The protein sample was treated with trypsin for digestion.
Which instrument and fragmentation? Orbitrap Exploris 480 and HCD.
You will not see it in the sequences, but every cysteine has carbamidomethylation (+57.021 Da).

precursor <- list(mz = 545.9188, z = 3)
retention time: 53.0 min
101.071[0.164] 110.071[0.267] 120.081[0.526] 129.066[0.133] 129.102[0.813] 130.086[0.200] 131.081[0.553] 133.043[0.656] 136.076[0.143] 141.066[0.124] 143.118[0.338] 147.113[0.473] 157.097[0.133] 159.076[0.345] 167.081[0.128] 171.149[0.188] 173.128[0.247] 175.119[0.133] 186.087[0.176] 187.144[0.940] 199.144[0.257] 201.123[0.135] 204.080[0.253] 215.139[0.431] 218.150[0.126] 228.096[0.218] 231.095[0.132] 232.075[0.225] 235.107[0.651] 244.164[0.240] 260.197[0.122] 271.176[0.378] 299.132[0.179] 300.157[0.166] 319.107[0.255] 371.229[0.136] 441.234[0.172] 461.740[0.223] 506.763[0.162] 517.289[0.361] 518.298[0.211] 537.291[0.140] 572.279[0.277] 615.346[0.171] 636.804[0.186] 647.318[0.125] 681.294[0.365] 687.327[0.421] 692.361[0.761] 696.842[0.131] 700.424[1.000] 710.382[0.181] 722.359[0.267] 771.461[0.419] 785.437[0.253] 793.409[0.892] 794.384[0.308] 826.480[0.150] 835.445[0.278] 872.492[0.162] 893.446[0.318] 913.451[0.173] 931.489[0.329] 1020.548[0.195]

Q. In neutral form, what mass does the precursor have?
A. Subtract 1.00728 from the m/z and multiply the result by 3: 1634.735 Da.

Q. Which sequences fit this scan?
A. DFTEMVEEHTKNR
Estimated probability: 99%

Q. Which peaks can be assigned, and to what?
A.
175.119 → y1
518.298 → y4
913.451 → y7
506.763 → y8^2+
572.279 → y9^2+
636.804 → y10^2+
687.327 → y11^2+
235.107 → a2
110.071 → imm. H
120.081 → imm. F

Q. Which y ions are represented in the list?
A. y1, y4, y7, y8, y9, y10 and y11.

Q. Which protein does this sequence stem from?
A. RNA polymerase sigma-54 factor (GAN91_30965, A0A6I0S515, Bacteroides thetaiotaomicron), residues 312 to 324 (shared; other genes: 4).